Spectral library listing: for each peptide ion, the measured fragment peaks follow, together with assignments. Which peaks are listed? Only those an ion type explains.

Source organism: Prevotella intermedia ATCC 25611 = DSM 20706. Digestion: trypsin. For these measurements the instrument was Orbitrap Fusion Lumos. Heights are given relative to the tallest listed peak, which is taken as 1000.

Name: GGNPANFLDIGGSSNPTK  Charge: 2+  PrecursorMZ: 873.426
mz 120.081 I 108 ann F immonium
mz 129.102 I 212 ann y1-H2O
mz 141.102 I 132 ann int(PA-CO)
mz 147.113 I 323 ann y1
mz 169.097 I 163 ann int(PA)
mz 171.113 I 78 ann int(IG)
mz 201.123 I 105 ann int(LD-CO)
mz 212.103 I 120 ann int(NP)
mz 229.093 I 328 ann b3
mz 229.118 I 104 ann int(LD)
mz 262.119 I 115 ann int(NF)
mz 283.140 I 580 ann int(NPA)
mz 326.148 I 83 ann b4
mz 327.204 I 82 ann y3-H2O
mz 345.214 I 798 ann y3
mz 375.204 I 83 ann int(NFL)
mz 380.157 I 394 ann b5-NH3
mz 397.184 I 137 ann b5
mz 430.210 I 155 ann int(PANF)
mz 442.232 I 101 ann y4-NH3
mz 459.257 I 150 ann y4
mz 494.200 I 225 ann b6-NH3
mz 546.288 I 137 ann y5
mz 633.324 I 125 ann y6
mz 641.271 I 178 ann b7-NH3
mz 658.316 I 170 ann int(PANFLD)
mz 690.344 I 294 ann y7
mz 747.365 I 1000 ann y8
mz 754.350 I 75 ann b8-NH3
mz 759.383 I 84 ann y15(2+)
mz 860.449 I 545 ann y9
mz 864.915 I 93 ann precursor-NH3(2+)
mz 975.476 I 824 ann y10
mz 1088.558 I 699 ann y11
mz 1235.627 I 395 ann y12
mz 1332.649 I 76 ann y13-NH3
mz 1349.667 I 357 ann y13
mz 1420.709 I 152 ann y14
Est. probability: 0.99

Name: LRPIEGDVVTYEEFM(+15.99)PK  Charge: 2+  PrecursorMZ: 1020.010
mz 120.080 I 179 ann F immonium
mz 129.102 I 431 ann y1-H2O
mz 130.086 I 93 ann y1-NH3
mz 136.075 I 186 ann Y immonium
mz 147.113 I 227 ann y1
mz 201.123 I 54 ann int(VT)
mz 226.155 I 245 ann y2-H2O
mz 227.139 I 54 ann y2-NH3
mz 244.165 I 1000 ann y2
mz 253.166 I 359 ann b2-NH3
mz 259.092 I 51 ann int(EE)
mz 270.193 I 155 ann b2
mz 293.113 I 89 ann int(YE)
mz 327.203 I 205 ann y3-CH4SO
mz 391.202 I 132 ann y3
mz 394.161 I 61 ann int(TYE)
mz 474.270 I 71 ann y4-CH4SO
mz 531.801 I 106 ann b10-H2O(2+)
mz 538.269 I 64 ann y4
mz 540.806 I 82 ann b10(2+)
mz 603.313 I 73 ann y5-CH4SO
mz 609.372 I 94 ann b5
mz 613.334 I 82 ann b11-H2O(2+)
mz 686.859 I 96 ann b12(2+)
mz 781.420 I 384 ann b7
mz 880.490 I 185 ann b8
mz 951.563 I 64 ann a9
mz 979.559 I 252 ann b9
mz 988.012 I 980 ann precursor-CH4SO(2+)
mz 1011.011 I 85 ann precursor-H2O(2+)
mz 1062.593 I 139 ann b10-H2O
mz 1080.606 I 195 ann b10
mz 1243.680 I 50 ann b11
mz 1366.655 I 95 ann y12-CH4SO
mz 1372.717 I 175 ann b12
mz 1473.763 I 159 ann a13
mz 1501.752 I 396 ann b13
mz 1620.828 I 299 ann a14
mz 1648.823 I 151 ann b14
mz 1649.824 I 184 ann b14+i
mz 1731.858 I 225 ann b15-CH4SO
mz 1795.857 I 76 ann b15
mz 1796.860 I 113 ann b15+i
Est. probability: 0.99

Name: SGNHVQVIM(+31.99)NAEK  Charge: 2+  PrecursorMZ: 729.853
mz 110.071 I 333 ann H immonium
mz 129.102 I 1000 ann y1-H2O
mz 130.086 I 288 ann y1-NH3
mz 147.112 I 451 ann y1
mz 186.087 I 158 ann int(NA)
mz 258.145 I 424 ann y2-H2O
mz 278.080 I 186 ann int(M(+31.99)N)
mz 368.168 I 527 ann a4
mz 396.163 I 685 ann b4
mz 461.236 I 237 ann y4
mz 467.237 I 351 ann a5
mz 495.233 I 478 ann b5
mz 600.807 I 289 ann y10(2+)
mz 623.287 I 337 ann b6
mz 624.267 I 327 ann y5
mz 722.360 I 306 ann b7
mz 737.350 I 196 ann y6
mz 835.446 I 203 ann b8
mz 836.419 I 315 ann y7
mz 947.447 I 257 ann y8-NH3
mz 964.477 I 426 ann y8
mz 1063.547 I 451 ann y9
mz 1112.516 I 258 ann b10
mz 1183.549 I 162 ann b11
Est. probability: 0.90